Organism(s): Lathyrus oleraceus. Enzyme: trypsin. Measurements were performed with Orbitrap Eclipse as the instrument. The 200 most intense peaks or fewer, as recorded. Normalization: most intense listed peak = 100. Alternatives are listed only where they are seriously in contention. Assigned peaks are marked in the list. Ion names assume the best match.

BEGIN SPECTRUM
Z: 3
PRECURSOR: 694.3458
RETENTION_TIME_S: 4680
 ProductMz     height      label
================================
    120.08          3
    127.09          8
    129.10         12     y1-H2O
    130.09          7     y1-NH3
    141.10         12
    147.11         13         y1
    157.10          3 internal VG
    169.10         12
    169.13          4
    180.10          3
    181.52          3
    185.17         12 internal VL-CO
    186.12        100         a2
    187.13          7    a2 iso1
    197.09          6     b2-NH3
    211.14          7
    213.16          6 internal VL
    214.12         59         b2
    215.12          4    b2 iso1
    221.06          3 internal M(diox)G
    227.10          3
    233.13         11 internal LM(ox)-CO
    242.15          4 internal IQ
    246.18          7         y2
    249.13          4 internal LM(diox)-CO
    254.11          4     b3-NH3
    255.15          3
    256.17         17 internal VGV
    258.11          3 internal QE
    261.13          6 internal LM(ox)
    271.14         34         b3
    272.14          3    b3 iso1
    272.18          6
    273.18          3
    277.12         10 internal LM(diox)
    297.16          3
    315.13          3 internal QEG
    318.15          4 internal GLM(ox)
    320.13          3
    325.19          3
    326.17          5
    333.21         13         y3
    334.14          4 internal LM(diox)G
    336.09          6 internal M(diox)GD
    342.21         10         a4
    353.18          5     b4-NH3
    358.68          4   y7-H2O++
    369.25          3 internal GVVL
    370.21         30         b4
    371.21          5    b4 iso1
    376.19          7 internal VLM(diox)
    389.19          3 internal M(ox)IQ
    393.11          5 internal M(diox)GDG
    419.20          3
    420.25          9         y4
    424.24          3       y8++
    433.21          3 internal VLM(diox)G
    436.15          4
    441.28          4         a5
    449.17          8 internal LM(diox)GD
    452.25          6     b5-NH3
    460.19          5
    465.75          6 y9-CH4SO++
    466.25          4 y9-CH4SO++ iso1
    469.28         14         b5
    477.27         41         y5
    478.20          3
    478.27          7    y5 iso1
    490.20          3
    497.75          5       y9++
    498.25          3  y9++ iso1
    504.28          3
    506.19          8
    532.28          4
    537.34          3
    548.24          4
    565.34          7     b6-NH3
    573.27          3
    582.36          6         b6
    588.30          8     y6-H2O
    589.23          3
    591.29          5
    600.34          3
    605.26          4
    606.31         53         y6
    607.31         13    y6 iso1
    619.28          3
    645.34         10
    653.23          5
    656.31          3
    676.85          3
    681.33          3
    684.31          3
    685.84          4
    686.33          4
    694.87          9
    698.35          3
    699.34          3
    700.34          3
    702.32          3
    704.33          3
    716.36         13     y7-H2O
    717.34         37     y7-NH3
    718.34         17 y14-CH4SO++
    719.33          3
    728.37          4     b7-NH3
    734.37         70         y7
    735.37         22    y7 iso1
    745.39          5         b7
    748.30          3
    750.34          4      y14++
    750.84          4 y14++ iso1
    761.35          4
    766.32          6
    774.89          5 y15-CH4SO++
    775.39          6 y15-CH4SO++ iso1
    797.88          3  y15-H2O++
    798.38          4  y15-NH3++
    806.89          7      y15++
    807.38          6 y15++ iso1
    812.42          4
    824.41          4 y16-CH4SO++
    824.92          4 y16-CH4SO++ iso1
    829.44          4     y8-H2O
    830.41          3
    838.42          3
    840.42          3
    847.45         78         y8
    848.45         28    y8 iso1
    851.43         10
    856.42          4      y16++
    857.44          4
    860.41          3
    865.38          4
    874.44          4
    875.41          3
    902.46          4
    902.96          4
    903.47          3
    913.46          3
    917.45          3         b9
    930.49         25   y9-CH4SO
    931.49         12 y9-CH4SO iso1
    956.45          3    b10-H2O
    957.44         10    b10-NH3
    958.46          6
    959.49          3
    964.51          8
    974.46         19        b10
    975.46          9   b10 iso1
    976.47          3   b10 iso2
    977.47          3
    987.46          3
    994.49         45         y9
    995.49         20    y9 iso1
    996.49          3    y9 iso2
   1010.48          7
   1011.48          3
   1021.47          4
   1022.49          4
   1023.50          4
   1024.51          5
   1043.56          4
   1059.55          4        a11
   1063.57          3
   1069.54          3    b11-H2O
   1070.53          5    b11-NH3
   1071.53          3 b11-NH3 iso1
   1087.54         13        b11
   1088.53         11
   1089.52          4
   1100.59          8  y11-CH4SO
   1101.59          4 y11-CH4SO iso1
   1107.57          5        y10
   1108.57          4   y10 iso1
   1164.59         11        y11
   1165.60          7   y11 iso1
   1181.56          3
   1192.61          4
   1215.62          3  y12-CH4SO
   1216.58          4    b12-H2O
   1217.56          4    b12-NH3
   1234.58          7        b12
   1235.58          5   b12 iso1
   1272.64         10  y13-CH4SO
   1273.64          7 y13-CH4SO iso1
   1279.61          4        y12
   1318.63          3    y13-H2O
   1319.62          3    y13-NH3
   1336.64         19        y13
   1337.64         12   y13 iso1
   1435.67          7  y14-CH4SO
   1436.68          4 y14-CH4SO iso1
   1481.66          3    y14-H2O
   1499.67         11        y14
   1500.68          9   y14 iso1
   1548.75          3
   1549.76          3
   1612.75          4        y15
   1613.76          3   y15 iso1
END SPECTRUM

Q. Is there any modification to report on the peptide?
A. Yes, it bears dioxidation on M7 and oxidation on M12.

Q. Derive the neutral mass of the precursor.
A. Evaluating 3 × (m/z − 1.00728) gives 2080.016 Da.

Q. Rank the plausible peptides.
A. NVGVVLM(diox)GDGLM(ox)IQEGSSVK (probable, 90%)

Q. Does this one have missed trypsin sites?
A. No site was missed.

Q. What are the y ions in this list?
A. y1, y2, y3, y4, y5, y6, y7, y8, y9, y10, y11, y12, y13, y14, y15 and y16.

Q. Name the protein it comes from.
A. ATP synthase subunit alpha, chloroplastic (atpA, P08215, Pisum sativum), residues 71 to 90; number of other genes with the same peptide: 3.